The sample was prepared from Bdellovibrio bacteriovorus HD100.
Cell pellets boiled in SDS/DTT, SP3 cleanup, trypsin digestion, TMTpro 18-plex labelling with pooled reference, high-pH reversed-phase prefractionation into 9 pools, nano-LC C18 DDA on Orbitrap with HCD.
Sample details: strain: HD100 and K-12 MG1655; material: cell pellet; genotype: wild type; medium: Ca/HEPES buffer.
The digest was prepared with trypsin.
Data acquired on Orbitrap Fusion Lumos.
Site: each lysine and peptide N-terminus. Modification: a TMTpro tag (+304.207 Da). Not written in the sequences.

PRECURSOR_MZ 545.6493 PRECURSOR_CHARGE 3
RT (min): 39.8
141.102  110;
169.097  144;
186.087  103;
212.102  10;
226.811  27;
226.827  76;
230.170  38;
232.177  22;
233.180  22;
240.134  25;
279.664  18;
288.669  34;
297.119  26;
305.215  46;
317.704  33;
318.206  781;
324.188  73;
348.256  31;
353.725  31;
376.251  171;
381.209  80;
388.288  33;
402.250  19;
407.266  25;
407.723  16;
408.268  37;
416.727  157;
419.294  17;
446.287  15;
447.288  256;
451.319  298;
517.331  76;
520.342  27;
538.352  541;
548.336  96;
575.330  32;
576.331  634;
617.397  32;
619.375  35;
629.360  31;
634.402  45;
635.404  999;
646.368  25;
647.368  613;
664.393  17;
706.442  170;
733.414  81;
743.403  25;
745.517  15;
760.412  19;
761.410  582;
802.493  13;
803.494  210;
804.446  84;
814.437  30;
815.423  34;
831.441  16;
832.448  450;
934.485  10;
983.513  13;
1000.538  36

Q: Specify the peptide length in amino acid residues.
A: The peptide has 11 residues.

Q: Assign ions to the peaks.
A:
451.319	y1 +K
538.352	y2 +S
635.404	y3 +P
318.206	y3^2
706.442	y4 +A
353.725	y4^2
803.494	y5 +P
402.250	y5^2
376.251	b1 +A
447.288	b2 +A
576.331	b3 +E
647.368	b4 +A
761.410	b5 +N
832.448	b6 +A
1000.538	b8 +PA
520.342	y2-H2O
617.397	y3-H2O
629.360	b4-H2O
743.403	b5-H2O
814.437	b6-H2O
815.423	b6-NH3
983.513	b8-NH3
348.256	a1
419.294	a2
548.336	a3
619.375	a4
733.414	a5
141.102	int. AP-CO
169.097	int. AP
186.087	int. AN
240.134	int. APA
305.215	tag ion

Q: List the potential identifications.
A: AAEANAPAPSK
Probability correct: 0.99

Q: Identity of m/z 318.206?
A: At m/z 318.206: y3^2, corresponding to the last 3 residues (PSK), charge 2+.

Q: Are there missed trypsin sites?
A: Missed cleavages: none.